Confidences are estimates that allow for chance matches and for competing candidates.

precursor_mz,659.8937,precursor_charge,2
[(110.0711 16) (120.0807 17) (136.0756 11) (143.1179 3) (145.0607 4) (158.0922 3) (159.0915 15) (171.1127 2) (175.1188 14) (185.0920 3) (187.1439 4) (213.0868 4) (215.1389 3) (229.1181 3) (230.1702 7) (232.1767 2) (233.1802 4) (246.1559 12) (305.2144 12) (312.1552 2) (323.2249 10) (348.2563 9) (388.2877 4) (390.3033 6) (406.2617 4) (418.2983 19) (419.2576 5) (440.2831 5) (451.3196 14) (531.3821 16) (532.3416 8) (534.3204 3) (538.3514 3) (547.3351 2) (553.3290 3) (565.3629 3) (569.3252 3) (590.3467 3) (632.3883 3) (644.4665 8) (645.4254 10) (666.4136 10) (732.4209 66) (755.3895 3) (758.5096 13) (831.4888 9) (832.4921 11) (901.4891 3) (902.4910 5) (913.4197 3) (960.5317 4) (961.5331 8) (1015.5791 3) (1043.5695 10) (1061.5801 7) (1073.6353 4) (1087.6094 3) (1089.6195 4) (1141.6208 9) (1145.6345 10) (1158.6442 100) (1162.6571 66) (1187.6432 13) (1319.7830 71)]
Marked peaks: y1-17 (158.09), immonium W (159.09), y1 (175.12), y2 (246.16), cleaved tag (305.21), a1 (390.30), b1 (418.30), b2 (531.38), b3 (645.43), b4 (758.51), y7 (901.49), b6 (1073.64)
Possible identities:
#1 [TMTpro]-ILNLWEAR - 99%
Mass error: -0.1 ppm; Share of listed intensity explained: 18%; Backbone bonds with an ion: 6 of 7; Measured neutral mass: 1317.773 Da; Cleavage: one end was not made by the enzyme; Order not shown by the fragments: W5-E6

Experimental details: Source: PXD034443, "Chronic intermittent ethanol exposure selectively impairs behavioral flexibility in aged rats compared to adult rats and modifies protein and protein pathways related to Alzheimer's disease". Sample: Rattus norvegicus. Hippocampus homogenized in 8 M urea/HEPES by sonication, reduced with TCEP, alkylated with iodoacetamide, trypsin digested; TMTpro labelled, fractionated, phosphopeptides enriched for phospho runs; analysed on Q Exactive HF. Sample conditions: material: hippocampus; time: aged (70 weeks old at start); tmt mix: ethanol gavage and water gavage rats; fraction: 19. Enzyme: trypsin. MS instrument: Q Exactive HF.